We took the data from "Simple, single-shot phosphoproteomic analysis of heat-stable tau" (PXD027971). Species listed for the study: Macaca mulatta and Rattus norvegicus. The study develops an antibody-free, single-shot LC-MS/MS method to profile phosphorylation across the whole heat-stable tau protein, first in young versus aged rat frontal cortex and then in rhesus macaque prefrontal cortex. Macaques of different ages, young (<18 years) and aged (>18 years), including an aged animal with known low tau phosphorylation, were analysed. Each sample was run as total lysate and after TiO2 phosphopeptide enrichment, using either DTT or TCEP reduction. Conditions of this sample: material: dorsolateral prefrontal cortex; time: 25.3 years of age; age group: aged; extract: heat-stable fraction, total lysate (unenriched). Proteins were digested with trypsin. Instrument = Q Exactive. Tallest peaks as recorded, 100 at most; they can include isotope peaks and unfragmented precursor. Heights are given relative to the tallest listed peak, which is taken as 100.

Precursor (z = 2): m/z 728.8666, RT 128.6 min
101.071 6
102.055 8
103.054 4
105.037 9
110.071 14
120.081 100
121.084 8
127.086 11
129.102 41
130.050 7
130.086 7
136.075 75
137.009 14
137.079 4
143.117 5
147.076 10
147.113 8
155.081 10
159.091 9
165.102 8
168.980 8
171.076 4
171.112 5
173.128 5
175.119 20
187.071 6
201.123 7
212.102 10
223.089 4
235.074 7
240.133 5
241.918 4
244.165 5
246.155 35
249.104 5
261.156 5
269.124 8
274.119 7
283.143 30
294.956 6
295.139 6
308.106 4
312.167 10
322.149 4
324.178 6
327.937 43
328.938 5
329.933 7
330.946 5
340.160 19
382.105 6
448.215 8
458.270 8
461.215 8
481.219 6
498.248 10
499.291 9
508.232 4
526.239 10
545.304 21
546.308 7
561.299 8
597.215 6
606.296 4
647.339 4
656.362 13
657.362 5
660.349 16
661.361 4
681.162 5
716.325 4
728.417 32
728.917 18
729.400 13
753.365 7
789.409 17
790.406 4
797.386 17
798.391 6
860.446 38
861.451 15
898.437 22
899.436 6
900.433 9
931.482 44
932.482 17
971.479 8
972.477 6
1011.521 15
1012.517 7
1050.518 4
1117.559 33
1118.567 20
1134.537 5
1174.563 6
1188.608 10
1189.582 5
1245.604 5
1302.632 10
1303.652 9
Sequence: GPGGAWAAEVISDAR (probable)
Error: +5.5 ppm; Observed mass: 1455.719 Da; Order taken from the database: G1-P2, E9-V10, S12-D13
Fragment assignments: 102.055 imm E, 127.086 a2+, 155.081 b2+, 159.091 imm W, 175.119 y1+, 212.102 b3+, 246.155 y2+, 269.124 b4+, 312.167 a5+, 322.149 b5-H2O+, 340.160 b5+, 448.215 y4+, 498.248 a6+, 508.232 b6-H2O+, 526.239 b6+, 561.299 y5+, 789.409 y7+, 790.406 y7+ iso1, 860.446 y8+, 861.451 y8+ iso1, 931.482 y9+, 932.482 y9+ iso1, 1117.559 y10+, 1118.567 y10+ iso1, 1188.608 y11+, 1302.632 y13+